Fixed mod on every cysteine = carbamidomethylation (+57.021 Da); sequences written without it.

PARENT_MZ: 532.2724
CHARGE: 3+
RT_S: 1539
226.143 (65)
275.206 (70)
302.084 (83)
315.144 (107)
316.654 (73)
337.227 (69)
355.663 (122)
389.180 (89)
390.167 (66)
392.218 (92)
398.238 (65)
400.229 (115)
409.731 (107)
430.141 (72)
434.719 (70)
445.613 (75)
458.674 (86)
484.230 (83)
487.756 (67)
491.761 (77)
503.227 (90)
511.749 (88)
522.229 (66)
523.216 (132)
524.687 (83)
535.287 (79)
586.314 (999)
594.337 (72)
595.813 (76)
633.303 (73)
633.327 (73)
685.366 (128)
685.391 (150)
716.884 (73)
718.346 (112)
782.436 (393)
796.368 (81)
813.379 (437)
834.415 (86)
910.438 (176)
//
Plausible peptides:
1) YKDKYDPVWQPR	0.90
Modifications: none | Formula: C75H107N19O20 | Monoisotopic mass: 1593.7940 Da | Backbone bonds with an ion: 5 of 11 | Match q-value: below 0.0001 | Protein: Oxacillin resistance-associated protein fmtC (CCNA_02127, A0A0H3C9V2) | Residues: 501-512 | Species: Caulobacter vibrioides | Stretches of unproven order: Y1-K4, Y5-D6, Q10-R12
Fragment annotation:
315.144  int(WQ)
389.180  b3-H2O
390.167  b3-NH3
400.229  y3
535.287  b4
586.314  y4
685.366  y5
782.436  y6
813.379  b6
910.438  b7

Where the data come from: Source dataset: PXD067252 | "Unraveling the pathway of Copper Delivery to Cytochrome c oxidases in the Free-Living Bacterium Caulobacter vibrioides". The sample derives from Caulobacter vibrioides NA1000. The sample: strain: NA1000; material: whole cells. Digest: trypsin. Recorded on timsTOF Pro.